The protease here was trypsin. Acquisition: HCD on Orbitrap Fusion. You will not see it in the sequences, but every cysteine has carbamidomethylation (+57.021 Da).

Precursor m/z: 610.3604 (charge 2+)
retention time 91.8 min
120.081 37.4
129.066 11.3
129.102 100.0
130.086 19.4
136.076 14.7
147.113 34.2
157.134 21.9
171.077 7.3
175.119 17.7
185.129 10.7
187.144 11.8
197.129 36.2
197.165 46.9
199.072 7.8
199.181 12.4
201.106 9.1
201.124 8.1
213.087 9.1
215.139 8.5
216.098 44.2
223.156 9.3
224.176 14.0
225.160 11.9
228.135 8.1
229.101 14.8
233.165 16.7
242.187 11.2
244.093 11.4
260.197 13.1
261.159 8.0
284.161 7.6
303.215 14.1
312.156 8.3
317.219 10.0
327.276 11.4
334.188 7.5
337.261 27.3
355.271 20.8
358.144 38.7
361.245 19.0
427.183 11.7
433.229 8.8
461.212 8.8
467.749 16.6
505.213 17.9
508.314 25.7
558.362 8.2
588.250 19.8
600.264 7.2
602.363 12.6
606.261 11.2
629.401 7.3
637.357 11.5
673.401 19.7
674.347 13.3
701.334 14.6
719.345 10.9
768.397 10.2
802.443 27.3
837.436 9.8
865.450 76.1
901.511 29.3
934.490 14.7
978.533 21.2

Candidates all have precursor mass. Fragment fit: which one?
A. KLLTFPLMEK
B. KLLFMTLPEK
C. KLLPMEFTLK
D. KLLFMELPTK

It's C: KLLPMEFTLK. Count the b and y ions that match: 6 for A, 6 for B, 11 for C and 6 for D.

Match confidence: 0.99
Peak identities:
mz,ion
120.081,immonium F
129.102,y(1)-H2O
130.086,y(1)-NH3
147.113,y(1)
224.176,b(2)-H2O
225.160,b(2)-NH3
242.187,b(2)
260.197,y(2)
327.276,a(3)
337.261,b(3)-H2O
355.271,b(3)
358.144,internal PME
361.245,y(3)
433.229,y(7)²⁺
505.213,internal PMEF
508.314,y(4)
606.261,internal PMEFT
637.357,y(5)
719.345,internal PMEFTL
768.397,y(6)
865.450,y(7)
978.533,y(8)